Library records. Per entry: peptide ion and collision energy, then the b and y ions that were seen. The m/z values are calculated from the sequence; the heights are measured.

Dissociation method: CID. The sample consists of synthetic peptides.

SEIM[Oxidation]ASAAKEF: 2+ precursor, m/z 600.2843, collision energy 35
- 217.082, 130 <b2>
- 295.129, 110 <y2>
- 330.166, 90 <b3>
- 423.224, 570 <y3>
- 435.705, 30 <y8++>
- 453.223, 70 <b9++>
- 477.201, 180 <b4>
- 492.247, 780 <y9++>
- 494.261, 270 <y4>
- 517.745, 1000 <b10++>
- 548.238, 230 <b5>
- 565.298, 210 <y5>
- 635.271, 110 <b6>
- 652.330, 330 <y6>
- 706.308, 170 <b7>
- 723.367, 340 <y7>
- 777.345, 530 <b8>
- 870.403, 310 <y8>
- 905.440, 390 <b9>
- 983.487, 200 <y9>
- 1034.482, 630 <b10>

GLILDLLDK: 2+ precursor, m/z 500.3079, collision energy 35
- 147.113, 16 <y1>
- 171.113, 131 <b2>
- 244.658, 33 <y4++>
- 262.140, 721 <y2>
- 284.197, 328 <b3>
- 375.224, 98 <y3>
- 397.281, 197 <b4>
- 415.255, 574 <y7++>
- 471.797, 590 <y8++>
- 488.308, 98 <y4>
- 512.308, 49 <b5>
- 603.335, 459 <y5>
- 625.392, 115 <b6>
- 716.419, 688 <y6>
- 738.476, 1000 <b7>
- 829.503, 606 <y7>
- 853.503, 66 <b8>

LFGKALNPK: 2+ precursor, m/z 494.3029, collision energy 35
- 147.113, 20 <y1>
- 244.166, 180 <y2>
- 261.160, 150 <b2>
- 318.181, 40 <b3>
- 335.716, 40 <y6++>
- 358.208, 100 <y3>
- 364.227, 410 <y7++>
- 372.724, 20 <b7++>
- 437.761, 780 <y8++>
- 446.276, 70 <b4>
- 471.293, 280 <y4>
- 517.313, 60 <b5>
- 542.330, 460 <y5>
- 630.397, 110 <b6>
- 670.425, 80 <y6>
- 727.446, 1000 <y7>
- 744.440, 200 <b7>
- 841.493, 30 <b8>
- 874.515, 50 <y8>

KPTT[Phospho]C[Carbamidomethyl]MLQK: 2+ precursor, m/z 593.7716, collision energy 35
- 226.155, 500 <b2>
- 260.152, 20 <y4++>
- 275.171, 80 <y2>
- 327.203, 50 <b3>
- 340.167, 10 <y5++>
- 388.255, 120 <y3>
- 430.674, 10 <y6++>
- 456.690, 20 <b7++>
- 481.198, 70 <y7++>
- 508.217, 60 <b4>
- 519.296, 90 <y4>
- 520.719, 70 <b8++>
- 529.724, 1000 <y8++>
- 668.247, 50 <b5>
- 679.327, 430 <y5>
- 799.288, 150 <b6>
- 860.341, 180 <y6>
- 912.372, 210 <b7>
- 961.388, 500 <y7>
- 1040.430, 250 <b8>
- 1058.441, 170 <y8>

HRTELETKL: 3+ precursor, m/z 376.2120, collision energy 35
- 132.102, 310 <y1>
- 147.587, 69 <b2++>
- 198.111, 34 <b3++>
- 262.632, 379 <b4++>
- 294.167, 103 <b2>
- 302.189, 34 <y5++>
- 319.174, 345 <b5++>
- 361.245, 793 <y3>
- 366.711, 138 <y6++>
- 383.696, 414 <b6++>
- 434.220, 828 <b7++>
- 490.287, 172 <y4>
- 495.285, 138 <y8++>
- 498.267, 1000 <b8++>
- 524.258, 138 <b4>
- 603.371, 103 <y5>
- 637.342, 103 <b5>
- 766.384, 310 <b6>
- 867.432, 207 <b7>

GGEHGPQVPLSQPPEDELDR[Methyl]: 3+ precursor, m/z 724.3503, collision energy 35
- 430.206, 20 <b9++>
- 438.173, 20 <b5>
- 444.209, 50 <y7++>
- 486.749, 60 <b10++>
- 492.735, 1000 <y8++>
- 530.265, 60 <b11++>
- 546.288, 20 <y4>
- 556.765, 30 <y9++>
- 594.294, 570 <b12++>
- 600.281, 30 <y10++>
- 642.820, 110 <b13++>
- 656.823, 20 <y11++>
- 661.315, 20 <y5>
- 663.284, 30 <b7>
- 691.347, 30 <b14++>
- 705.349, 320 <y12++>
- 754.883, 20 <y13++>
- 755.868, 20 <b15++>
- 762.353, 280 <b8>
- 790.358, 10 <y6>
- 859.406, 30 <b9>
- 887.411, 130 <y7>
- 964.479, 20 <y17++>
- 972.490, 80 <b10>
- 984.463, 650 <y8>
- 991.958, 20 <b19++>
- 1059.522, 40 <b11>
- 1112.522, 20 <y9>
- 1187.580, 330 <b12>
- 1199.554, 10 <y10>

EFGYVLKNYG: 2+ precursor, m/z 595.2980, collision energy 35
- 239.103, 196 <y2>
- 277.118, 72 <b2>
- 334.140, 31 <b3>
- 353.146, 165 <y3>
- 419.229, 10 <b7++>
- 428.732, 10 <y7++>
- 457.243, 41 <y8++>
- 476.250, 52 <b8++>
- 481.241, 784 <y4>
- 497.203, 196 <b4>
- 530.777, 196 <y9++>
- 557.782, 546 <b9++>
- 693.393, 1000 <y6>
- 709.356, 237 <b6>
- 837.451, 93 <b7>
- 856.456, 103 <y7>
- 913.478, 402 <y8>
- 951.493, 247 <b8>

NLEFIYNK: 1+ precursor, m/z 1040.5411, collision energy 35
- 357.177, 290 <b3>
- 424.219, 850 <y3>
- 504.245, 780 <b4>
- 537.303, 510 <y4>
- 617.329, 530 <b5>
- 684.372, 1000 <y5>
- 780.393, 320 <b6>
- 813.414, 480 <y6>
- 894.436, 140 <b7>
- 926.498, 130 <y7>

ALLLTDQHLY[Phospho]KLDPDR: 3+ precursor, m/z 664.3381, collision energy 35
- 298.213, 130 <b3>
- 372.206, 10 <y6++>
- 387.199, 350 <y3>
- 411.297, 40 <b4>
- 493.721, 50 <y7++>
- 502.226, 60 <y4>
- 503.290, 20 <b9++>
- 512.344, 20 <b5>
- 550.263, 100 <y8++>
- 615.310, 100 <y5>
- 618.792, 90 <y9++>
- 624.805, 30 <b10++>
- 627.371, 40 <b6>
- 682.822, 70 <y10++>
- 688.852, 20 <b11++>
- 740.335, 250 <y11++>
- 743.405, 40 <y6>
- 745.394, 70 <b12++>
- 755.430, 20 <b7>
- 790.859, 930 <y12++>
- 802.908, 530 <b13++>
- 847.401, 880 <y13++>
- 892.489, 20 <b8>
- 903.943, 1000 <y14++>
- 908.948, 70 <b15++>
- 960.485, 20 <y15++>
- 986.434, 20 <y7>
- 1005.573, 20 <b9>
- 1099.518, 20 <y8>
- 1248.602, 20 <b10>

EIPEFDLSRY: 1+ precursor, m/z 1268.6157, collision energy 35
- 425.214, 30 <y3>
- 538.298, 1000 <y4>
- 653.325, 70 <y5>
- 731.325, 30 <b6>
- 800.394, 640 <y6>
- 844.409, 30 <b7>
- 929.436, 20 <y7>
- 931.441, 10 <b8>
- 1026.489, 360 <y8>
- 1087.542, 740 <b9>
- 1139.573, 900 <y9>

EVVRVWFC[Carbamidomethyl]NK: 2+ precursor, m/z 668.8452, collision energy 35
- 229.118, 50 <b2>
- 261.156, 210 <y2>
- 385.221, 20 <b6++>
- 421.186, 380 <y3>
- 458.756, 10 <b7++>
- 484.288, 270 <b4>
- 505.255, 70 <y7++>
- 538.771, 110 <b8++>
- 554.790, 100 <y8++>
- 568.255, 560 <y4>
- 583.356, 310 <b5>
- 595.792, 30 <b9++>
- 604.324, 390 <y9++>
- 754.334, 330 <y5>
- 769.436, 840 <b6>
- 853.403, 180 <y6>
- 916.504, 1000 <b7>
- 1009.504, 70 <y7>
- 1076.535, 520 <b8>
- 1108.572, 90 <y8>
- 1190.578, 330 <b9>
- 1207.641, 10 <y9>

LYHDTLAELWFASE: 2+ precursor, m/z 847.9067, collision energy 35
- 306.130, 130 <y3>
- 414.214, 20 <b3>
- 453.198, 280 <y4>
- 528.772, 10 <b9++>
- 529.241, 30 <b4>
- 621.811, 120 <b10++>
- 630.288, 80 <b5>
- 639.277, 530 <y5>
- 695.346, 340 <b11++>
- 709.833, 120 <y12++>
- 730.864, 510 <b12++>
- 743.372, 210 <b6>
- 752.361, 340 <y6>
- 774.380, 490 <b13++>
- 791.365, 40 <y13++>
- 814.409, 280 <b7>
- 881.404, 130 <y7>
- 943.452, 460 <b8>
- 952.441, 120 <y8>
- 1056.536, 870 <b9>
- 1065.525, 30 <y9>
- 1166.573, 20 <y10>
- 1242.615, 1000 <b10>
- 1389.684, 450 <b11>
- 1418.659, 40 <y12>
- 1460.721, 260 <b12>
- 1547.753, 10 <b13>

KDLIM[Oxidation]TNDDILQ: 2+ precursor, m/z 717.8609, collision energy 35
- 244.129, 30 <b2>
- 260.160, 190 <y2>
- 357.213, 30 <b3>
- 373.245, 20 <y3>
- 470.297, 160 <b4>
- 488.271, 20 <y4>
- 531.742, 30 <b9++>
- 588.284, 150 <b10++>
- 603.298, 30 <y5>
- 617.333, 170 <b5>
- 644.826, 140 <b11++>
- 818.389, 170 <y7>
- 832.423, 70 <b7>
- 947.450, 70 <b8>
- 965.424, 190 <y8>
- 1062.477, 80 <b9>
- 1078.509, 30 <y9>
- 1175.561, 780 <b10>
- 1191.593, 10 <y10>
- 1288.645, 1000 <b11>